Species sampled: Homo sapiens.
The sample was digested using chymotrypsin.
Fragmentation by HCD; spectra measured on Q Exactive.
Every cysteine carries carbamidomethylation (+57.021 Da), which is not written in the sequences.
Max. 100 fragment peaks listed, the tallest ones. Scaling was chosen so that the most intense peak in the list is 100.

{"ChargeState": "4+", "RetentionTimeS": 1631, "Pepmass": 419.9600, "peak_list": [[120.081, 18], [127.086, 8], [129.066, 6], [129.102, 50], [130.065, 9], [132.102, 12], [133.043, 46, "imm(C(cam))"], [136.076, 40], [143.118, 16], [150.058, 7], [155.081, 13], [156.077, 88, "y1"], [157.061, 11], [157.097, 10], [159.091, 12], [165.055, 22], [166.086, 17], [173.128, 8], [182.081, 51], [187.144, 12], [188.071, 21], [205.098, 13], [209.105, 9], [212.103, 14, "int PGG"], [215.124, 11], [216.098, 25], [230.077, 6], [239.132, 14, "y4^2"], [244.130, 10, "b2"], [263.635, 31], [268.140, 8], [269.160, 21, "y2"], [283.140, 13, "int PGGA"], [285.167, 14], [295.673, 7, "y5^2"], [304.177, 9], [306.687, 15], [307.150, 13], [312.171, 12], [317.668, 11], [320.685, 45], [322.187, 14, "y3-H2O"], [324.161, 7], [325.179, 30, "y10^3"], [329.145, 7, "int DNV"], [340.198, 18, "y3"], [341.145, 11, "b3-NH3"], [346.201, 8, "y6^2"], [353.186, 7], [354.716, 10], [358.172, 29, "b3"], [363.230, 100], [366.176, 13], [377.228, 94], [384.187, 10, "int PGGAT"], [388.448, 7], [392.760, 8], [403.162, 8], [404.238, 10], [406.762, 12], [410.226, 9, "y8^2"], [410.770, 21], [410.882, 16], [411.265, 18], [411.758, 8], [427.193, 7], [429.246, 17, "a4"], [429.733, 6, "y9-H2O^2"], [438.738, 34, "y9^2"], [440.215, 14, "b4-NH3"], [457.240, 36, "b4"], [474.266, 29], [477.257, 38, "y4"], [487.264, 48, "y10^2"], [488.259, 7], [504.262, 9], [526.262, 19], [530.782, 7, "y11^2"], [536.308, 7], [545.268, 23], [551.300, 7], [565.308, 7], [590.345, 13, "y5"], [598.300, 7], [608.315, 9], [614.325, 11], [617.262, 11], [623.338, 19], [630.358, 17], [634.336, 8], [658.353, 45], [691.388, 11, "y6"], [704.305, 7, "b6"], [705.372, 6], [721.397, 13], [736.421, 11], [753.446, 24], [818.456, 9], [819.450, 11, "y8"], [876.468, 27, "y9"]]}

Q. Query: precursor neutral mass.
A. The calculation (m/z − 1.00728) × 4 returns 1675.811 Da.

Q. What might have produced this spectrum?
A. KDNVCSPGGATIHALH (confident)

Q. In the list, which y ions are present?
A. y1, y2, y3, y4, y5, y6, y8, y9, y10 and y11.

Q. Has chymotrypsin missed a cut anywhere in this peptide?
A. The enzyme failed to cut after L15, giving a count of 1.

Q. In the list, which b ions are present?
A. b2, b3, b4 and b6.

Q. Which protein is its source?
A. Pyrroline-5-carboxylate reductase 2 (PYCR2, Q96C36), residues 228 to 243.